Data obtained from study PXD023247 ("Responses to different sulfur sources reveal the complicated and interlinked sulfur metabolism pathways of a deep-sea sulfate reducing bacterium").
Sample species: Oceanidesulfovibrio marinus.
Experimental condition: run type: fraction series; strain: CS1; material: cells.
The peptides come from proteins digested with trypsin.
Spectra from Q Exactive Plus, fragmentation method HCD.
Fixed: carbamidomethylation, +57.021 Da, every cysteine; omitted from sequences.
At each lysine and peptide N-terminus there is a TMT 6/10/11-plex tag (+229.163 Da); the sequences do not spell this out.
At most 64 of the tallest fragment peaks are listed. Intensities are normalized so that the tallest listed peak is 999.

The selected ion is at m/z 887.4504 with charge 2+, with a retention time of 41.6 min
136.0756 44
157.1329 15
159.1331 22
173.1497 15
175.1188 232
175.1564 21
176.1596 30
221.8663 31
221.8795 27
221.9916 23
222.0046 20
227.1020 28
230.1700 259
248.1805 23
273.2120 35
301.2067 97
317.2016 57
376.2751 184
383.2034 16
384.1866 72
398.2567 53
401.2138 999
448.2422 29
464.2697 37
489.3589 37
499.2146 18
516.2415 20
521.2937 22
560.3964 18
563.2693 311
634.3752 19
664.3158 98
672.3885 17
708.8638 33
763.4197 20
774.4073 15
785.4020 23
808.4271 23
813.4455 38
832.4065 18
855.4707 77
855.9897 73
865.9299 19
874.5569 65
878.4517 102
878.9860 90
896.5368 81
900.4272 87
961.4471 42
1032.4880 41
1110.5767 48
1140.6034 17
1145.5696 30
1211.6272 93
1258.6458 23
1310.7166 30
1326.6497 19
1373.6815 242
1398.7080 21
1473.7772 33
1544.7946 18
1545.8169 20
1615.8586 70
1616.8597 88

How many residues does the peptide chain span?
Number of residues: 14.

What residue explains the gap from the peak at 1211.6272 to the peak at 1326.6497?
The distance between the peaks is 115.0225, which fits the residue mass of aspartate (D), 115.0269.

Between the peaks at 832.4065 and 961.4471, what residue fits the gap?
They sit 129.0406 apart, and that matches glutamate (E) (residue mass 129.0426).

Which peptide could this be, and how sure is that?
SMDTPAEALLDPER
Estimated confidence: high, 99%

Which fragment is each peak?
175.1188 = y1; 227.1020 = int(PE); 230.1700 = cleaved tag; 317.2016 = b1; 383.2034 = y3-H2O; 384.1866 = y3-NH3; 401.2138 = y3; 448.2422 = b2; 499.2146 = y4-NH3; 516.2415 = y4; 563.2693 = b3; 664.3158 = b4; 813.4455 = y7; 832.4065 = b6; 961.4471 = b7; 1032.4880 = b8; 1110.5767 = y10; 1145.5696 = b9; 1211.6272 = y11; 1258.6458 = b10; 1326.6497 = y12; 1373.6815 = b11

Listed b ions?
b1, b2, b3, b4, b6, b7, b8, b9, b10 and b11.

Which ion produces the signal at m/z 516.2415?
The identity of the m/z 516.2415 peak is y4: the last 4 residues (DPER), charge 1+.

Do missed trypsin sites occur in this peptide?
The peptide contains none.